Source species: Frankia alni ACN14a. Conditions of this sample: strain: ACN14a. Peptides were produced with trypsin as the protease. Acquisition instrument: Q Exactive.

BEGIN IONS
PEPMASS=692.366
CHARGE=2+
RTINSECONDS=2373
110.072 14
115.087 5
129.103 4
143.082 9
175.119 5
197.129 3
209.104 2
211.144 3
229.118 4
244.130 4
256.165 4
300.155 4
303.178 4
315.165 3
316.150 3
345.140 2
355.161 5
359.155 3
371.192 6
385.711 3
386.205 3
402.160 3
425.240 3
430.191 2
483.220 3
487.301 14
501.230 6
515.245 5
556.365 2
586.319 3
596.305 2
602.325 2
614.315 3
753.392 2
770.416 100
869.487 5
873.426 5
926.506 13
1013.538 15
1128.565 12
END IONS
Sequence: AALDSGVPADAIAGR (99%)
Calculated mass: 1382.7154 Da; Backbone bonds with an ion: 10 of 14; From protein: Uncharacterized protein (FRAAL2387, Q0RN56); Measured neutral mass: 1382.717 Da; Order not shown by the fragments: P8-A9, A11-I12, A13-G14
Fragment assignments:
m/z 115.087: a2
m/z 143.082: b2
m/z 175.119: y1
m/z 197.129: int. VP
m/z 229.118: int. LD
m/z 244.130: int. SGV
m/z 256.165: b3
m/z 300.155: int. ALD
m/z 303.178: y3
m/z 316.150: int. LDS
m/z 355.161: int. PADA
m/z 359.155: int. DSGV
m/z 371.192: b4
m/z 385.711: y8 2+
m/z 487.301: y5
m/z 515.245: b6
m/z 586.319: a7
m/z 596.305: b7-H2O
m/z 602.325: y6
m/z 614.315: b7
m/z 753.392: y8-NH3
m/z 770.416: y8
m/z 869.487: y9
m/z 926.506: y10
m/z 1013.538: y11
m/z 1128.565: y12